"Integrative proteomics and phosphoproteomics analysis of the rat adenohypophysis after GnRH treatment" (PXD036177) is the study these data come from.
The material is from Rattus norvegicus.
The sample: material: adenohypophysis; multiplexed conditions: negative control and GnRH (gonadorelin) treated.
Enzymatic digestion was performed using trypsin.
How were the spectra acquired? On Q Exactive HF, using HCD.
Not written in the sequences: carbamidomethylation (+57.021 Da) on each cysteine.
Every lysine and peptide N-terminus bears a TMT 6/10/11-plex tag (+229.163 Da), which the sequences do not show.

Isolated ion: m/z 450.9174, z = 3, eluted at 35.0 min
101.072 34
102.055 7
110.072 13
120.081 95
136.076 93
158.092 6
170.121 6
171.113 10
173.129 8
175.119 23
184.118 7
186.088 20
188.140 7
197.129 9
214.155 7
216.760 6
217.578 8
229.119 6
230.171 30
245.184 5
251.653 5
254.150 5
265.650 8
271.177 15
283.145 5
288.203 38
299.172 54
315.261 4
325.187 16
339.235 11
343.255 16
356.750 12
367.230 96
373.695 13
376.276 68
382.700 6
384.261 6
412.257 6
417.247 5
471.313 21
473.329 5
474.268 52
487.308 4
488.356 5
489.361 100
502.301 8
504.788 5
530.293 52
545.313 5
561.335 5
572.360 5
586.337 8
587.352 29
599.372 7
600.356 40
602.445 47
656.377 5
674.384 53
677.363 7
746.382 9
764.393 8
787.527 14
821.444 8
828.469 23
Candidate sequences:
  HYFSLGEIR | 0.99
Molecular formula: C60[13C]4H96N15[15N]O16
Calculated monoisotopic mass: 1349.7295 Da
Mass error: +0.7 ppm
Matched intensity: 53%
Backbone bonds with an ion: 8 of 8
From protein: Polypeptide N-acetylgalactosaminyltransferase 1 (Galnt1, Q10473)
Position in protein: 427-435
Protein's organism: Rattus norvegicus
Observed mass: 1349.730 Da
Order taken from the database: none
Fragment matches:
175.119	y1
288.203	y2
417.247	y3
474.268	y4
587.352	y5
674.384	y6
367.230	b1
184.118	b1 2+
530.293	b2
265.650	b2 2+
677.363	b3
764.393	b4
382.700	b4 2+
158.092	y1-NH3
271.177	y2-NH3
656.377	y6-H2O
746.382	b4-H2O
373.695	b4-H2O 2+
339.235	a1
502.301	a2
171.113	internal-LG
102.055	immonium E
110.072	immonium H
120.081	immonium F
136.076	immonium Y
230.171	tag ion